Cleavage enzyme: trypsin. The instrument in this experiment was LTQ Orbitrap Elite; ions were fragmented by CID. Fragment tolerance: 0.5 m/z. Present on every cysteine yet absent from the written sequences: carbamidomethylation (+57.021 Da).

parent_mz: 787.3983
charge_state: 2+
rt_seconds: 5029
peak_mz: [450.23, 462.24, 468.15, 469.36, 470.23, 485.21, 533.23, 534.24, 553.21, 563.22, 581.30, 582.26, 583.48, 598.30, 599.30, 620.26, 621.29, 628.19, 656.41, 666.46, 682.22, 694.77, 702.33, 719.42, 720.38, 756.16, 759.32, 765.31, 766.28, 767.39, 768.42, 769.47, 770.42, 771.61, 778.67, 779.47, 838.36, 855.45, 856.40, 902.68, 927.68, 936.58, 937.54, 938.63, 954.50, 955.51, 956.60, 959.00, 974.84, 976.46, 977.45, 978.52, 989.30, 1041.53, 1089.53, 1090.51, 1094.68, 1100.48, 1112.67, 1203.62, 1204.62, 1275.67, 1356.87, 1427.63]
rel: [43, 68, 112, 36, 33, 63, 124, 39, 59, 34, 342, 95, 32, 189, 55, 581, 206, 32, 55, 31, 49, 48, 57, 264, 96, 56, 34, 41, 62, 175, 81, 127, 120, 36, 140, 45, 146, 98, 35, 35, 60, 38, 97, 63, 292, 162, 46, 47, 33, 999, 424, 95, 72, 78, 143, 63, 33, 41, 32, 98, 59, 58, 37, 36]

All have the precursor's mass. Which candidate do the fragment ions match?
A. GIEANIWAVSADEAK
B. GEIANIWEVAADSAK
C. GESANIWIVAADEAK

(A)
Counting the matched b and y ions gives 17 for A, 9 for B and 8 for C.

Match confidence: confident
Peak assignments: 976.46 = y9, 620.26 = y6, 977.45 = y9 M+1, 581.30 = b6-NH3, 954.50 = b9, 719.42 = y7, 621.29 = y6 M+1, 598.30 = b6, 767.39 = b7-NH3, 955.51 = b9 M+1, 838.36 = b8-NH3, 1089.53 = y10, 778.67 = precursor-H2O++, 533.23 = y5, 468.15 = b5-NH3, 855.45 = b8, 1203.62 = y11, 937.54 = b9-NH3, 720.38 = y7 M+1, 582.26 = b6-NH3 M+1, 768.42 = b7-NH3 M+1, 1041.53 = b10, 462.24 = y4, 938.63 = b9-NH3 M+1, 1090.51 = y10 M+1, 485.21 = b5, 766.28 = b7-H2O, 1204.62 = y11 M+1, 599.30 = b6 M+1, 534.24 = y5 M+1, 936.58 = b9-H2O, 1427.63 = b14, 856.40 = b8 M+1, 1094.68 = b11-H2O, 1112.67 = b11